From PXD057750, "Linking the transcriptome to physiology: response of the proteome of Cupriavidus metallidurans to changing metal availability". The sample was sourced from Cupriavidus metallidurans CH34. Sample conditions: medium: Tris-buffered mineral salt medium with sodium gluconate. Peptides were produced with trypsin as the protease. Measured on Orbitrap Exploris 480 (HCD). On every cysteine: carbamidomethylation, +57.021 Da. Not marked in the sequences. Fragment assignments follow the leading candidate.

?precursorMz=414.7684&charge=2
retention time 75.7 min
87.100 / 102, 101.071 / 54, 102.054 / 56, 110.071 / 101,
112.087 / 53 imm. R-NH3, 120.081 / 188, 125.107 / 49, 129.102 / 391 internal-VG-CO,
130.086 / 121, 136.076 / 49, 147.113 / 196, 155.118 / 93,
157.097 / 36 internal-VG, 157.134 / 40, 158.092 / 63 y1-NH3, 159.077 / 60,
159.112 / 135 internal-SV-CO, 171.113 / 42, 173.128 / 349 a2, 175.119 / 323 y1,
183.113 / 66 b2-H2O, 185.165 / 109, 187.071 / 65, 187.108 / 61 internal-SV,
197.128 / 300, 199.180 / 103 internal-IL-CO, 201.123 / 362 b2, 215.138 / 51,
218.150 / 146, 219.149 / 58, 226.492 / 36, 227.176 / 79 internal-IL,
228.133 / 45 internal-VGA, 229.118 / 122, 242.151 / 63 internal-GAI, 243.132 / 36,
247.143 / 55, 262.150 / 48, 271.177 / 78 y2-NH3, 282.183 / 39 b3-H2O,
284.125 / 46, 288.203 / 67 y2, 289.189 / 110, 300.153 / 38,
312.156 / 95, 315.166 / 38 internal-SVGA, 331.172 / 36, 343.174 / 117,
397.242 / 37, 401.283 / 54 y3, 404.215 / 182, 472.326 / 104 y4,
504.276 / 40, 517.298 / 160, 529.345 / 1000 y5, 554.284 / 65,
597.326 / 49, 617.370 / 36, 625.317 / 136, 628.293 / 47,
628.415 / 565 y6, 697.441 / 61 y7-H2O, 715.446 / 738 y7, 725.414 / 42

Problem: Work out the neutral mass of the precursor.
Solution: Taking the proton mass 1.00728 off the m/z and then multiplying by 2 gives 827.522 Da.

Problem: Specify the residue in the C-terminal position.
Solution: Arginine [R].

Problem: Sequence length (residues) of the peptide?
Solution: It contains 8 residues.

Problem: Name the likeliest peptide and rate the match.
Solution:
1. LSVGAILR (prob. 0.99)